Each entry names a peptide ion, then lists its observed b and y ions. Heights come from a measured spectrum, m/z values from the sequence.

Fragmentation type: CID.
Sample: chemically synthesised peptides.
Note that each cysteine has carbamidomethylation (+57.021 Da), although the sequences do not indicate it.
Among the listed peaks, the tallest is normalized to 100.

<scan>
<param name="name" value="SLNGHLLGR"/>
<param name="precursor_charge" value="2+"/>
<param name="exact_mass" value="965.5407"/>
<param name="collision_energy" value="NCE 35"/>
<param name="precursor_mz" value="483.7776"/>
<mz>175.119 201.123 232.140 255.127 298.187 315.166 326.698 345.224 368.211 372.188 383.720 440.262 458.309 509.247 595.367 622.331 652.389 735.415 766.432 792.436 879.516</mz>
<intensity>5 12 18 1 18 2 8 41 1 4 100 13 42 12 21 18 35 11 44 4 1</intensity>
<label>"y1" "b2" "y2" "b5++" "y5++" "b3" "y6++" "y3" "b7++" "b4" "y7++" "y8++" "y4" "b5" "y5" "b6" "y6" "b7" "y7" "b8" "y8"</label>
</scan>

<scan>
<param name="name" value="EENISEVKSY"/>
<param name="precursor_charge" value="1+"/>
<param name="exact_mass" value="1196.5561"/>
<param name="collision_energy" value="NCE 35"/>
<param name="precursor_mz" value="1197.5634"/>
<mz>373.135 397.208 486.219 496.277 573.251 625.319 702.294 712.351 801.362 825.435 929.457 939.478 1016.490 1068.521</mz>
<intensity>6 16 9 22 5 7 23 24 69 6 7 24 100 10</intensity>
<label>"b3" "y3" "b4" "y4" "b5" "y5" "b6" "y6" "b7" "y7" "b8" "y8" "b9" "y9"</label>
</scan>

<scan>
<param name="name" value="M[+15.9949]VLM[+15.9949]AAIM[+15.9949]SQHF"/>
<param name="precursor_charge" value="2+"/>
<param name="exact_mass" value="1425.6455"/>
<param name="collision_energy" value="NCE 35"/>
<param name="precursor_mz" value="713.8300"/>
<mz>247.111 303.145 360.195 389.681 425.200 431.204 507.231 518.236 534.236 578.268 590.778 631.291 640.312 649.305 665.271 762.389 778.355 849.392 909.424 920.429 996.456 1067.465 1124.515 1180.549 1261.574 1279.617</mz>
<intensity>14 15 45 1 1 8 30 59 6 30 58 66 12 50 100 48 73 73 39 81 6 86 14 66 1 1</intensity>
<label>"b2" "y2" "b3" "y6++" "y7++" "y3" "b4" "y4" "y9++" "b5" "y10++" "b11++" "y11++" "b6" "y5" "b7" "y6" "y7" "b8" "y8" "b9" "y9" "b10" "y10" "b11" "y11"</label>
</scan>

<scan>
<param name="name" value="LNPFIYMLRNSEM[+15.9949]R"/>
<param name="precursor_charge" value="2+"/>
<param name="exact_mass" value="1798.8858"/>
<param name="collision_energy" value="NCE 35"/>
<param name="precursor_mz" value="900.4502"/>
<mz>322.154 325.187 451.197 461.232 472.255 526.752 538.229 574.818 585.340 608.284 652.272 675.355 738.360 739.877 748.403 786.887 808.373 813.394 879.443 921.457 992.527 1052.498 1148.629 1215.561 1262.671 1328.645 1349.703 1478.746 1572.766 1625.781</mz>
<intensity>18 1 5 1 7 3 2 2 9 1 18 3 4 3 8 28 5 4 37 4 9 3 11 1 4 1 4 100 1 7</intensity>
<label>"y2" "b3" "y3" "y7++" "b4" "y8++" "y4" "b9++" "b5" "y9++" "y5" "b11++" "y11++" "b12++" "b6" "y12++" "y6" "b13++" "b7" "y7" "b8" "y8" "b9" "y9" "b10" "y10" "b11" "b12" "y12" "b13"</label>
</scan>

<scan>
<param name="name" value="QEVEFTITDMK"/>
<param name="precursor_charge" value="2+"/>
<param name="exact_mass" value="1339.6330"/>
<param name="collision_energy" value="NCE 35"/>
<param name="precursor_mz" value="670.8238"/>
<mz>258.108 278.153 304.160 357.177 393.180 428.218 486.219 492.739 494.228 542.273 606.794 607.312 633.288 708.360 734.336 847.420 855.428 948.467 984.471 1063.494 1083.539 1194.535 1212.582</mz>
<intensity>8 21 1 10 28 1 4 7 65 20 3 38 8 87 1 4 100 7 60 7 28 11 4</intensity>
<label>"b2" "y2" "y5++" "b3" "y3" "y7++" "b4" "y8++" "y4" "y9++" "y10++" "y5" "b5" "y6" "b6" "b7" "y7" "b8" "y8" "b9" "y9" "b10" "y10"</label>
</scan>

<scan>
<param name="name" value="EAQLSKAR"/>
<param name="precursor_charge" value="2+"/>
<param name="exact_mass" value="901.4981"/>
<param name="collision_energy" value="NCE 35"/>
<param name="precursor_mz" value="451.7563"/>
<mz>175.119 201.087 231.145 246.156 329.146 329.182 374.251 387.235 442.230 461.283 529.262 574.367 657.357 702.426 728.394 773.463</mz>
<intensity>13 3 1 13 1 1 12 6 100 1 1 4 5 1 10 4</intensity>
<label>"y1" "b2" "y4++" "y2" "b3" "b6++" "y3" "y7++" "b4" "y4" "b5" "y5" "b6" "y6" "b7" "y7"</label>
</scan>